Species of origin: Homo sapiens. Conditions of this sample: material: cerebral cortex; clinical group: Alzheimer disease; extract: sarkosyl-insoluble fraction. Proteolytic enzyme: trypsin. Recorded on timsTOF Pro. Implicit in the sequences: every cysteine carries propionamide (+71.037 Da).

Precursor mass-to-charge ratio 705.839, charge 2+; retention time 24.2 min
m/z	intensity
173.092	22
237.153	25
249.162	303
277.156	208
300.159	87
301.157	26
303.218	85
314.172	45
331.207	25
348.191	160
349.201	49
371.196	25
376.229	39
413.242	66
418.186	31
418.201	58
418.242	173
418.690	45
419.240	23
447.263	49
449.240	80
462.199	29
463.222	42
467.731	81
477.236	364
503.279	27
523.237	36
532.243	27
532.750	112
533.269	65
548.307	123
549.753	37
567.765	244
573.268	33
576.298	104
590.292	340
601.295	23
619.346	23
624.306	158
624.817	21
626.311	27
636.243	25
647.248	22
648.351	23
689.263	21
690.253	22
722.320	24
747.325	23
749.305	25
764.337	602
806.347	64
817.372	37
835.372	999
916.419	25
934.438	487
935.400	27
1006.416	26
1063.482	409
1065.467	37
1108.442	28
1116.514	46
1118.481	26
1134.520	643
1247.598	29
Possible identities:
* YLAEVACGDDRK (0.99)
PTMs: only the fixed ones | Molecular formula: C59H95N17O21S | Intensity explained: 84% | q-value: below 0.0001 | Protein: 14-3-3 protein theta (YWHAQ, P27348) | Organism: Homo sapiens
Annotation:
173.092	22	unassigned
237.153	25	unassigned
249.162	303	a2
277.156	208	b2
300.159	87	unassigned
301.157	26	unassigned
303.218	85	y2
314.172	45	LAE internal
331.207	25	unassigned
348.191	160	b3
349.201	49	unassigned
371.196	25	unassigned
376.229	39	unassigned
413.242	66	LAEV internal
418.186	31	y7++
418.201	58	unassigned
418.242	173	y3
418.690	45	unassigned
419.240	23	unassigned
447.263	49	unassigned
449.240	80	a4
462.199	29	unassigned
463.222	42	unassigned
467.731	81	y8++
477.236	364	b4
503.279	27	unassigned
523.237	36	y9-H2O++
532.243	27	y9++
532.750	112	unassigned
533.269	65	y4
548.307	123	a5
549.753	37	unassigned
567.765	244	y10++
573.268	33	y5-NH3
576.298	104	b5
590.292	340	y5
601.295	23	unassigned
619.346	23	unassigned
624.306	158	y11++
624.817	21	unassigned
626.311	27	unassigned
636.243	25	unassigned
647.248	22	unassigned
648.351	23	unassigned
689.263	21	unassigned
690.253	22	unassigned
722.320	24	unassigned
747.325	23	unassigned
749.305	25	unassigned
764.337	602	y6
806.347	64	unassigned
817.372	37	y7-H2O
835.372	999	y7
916.419	25	y8-H2O
934.438	487	y8
935.400	27	unassigned
1006.416	26	unassigned
1063.482	409	y9
1065.467	37	unassigned
1108.442	28	b10
1116.514	46	y10-H2O
1118.481	26	unassigned
1134.520	643	y10
1247.598	29	y11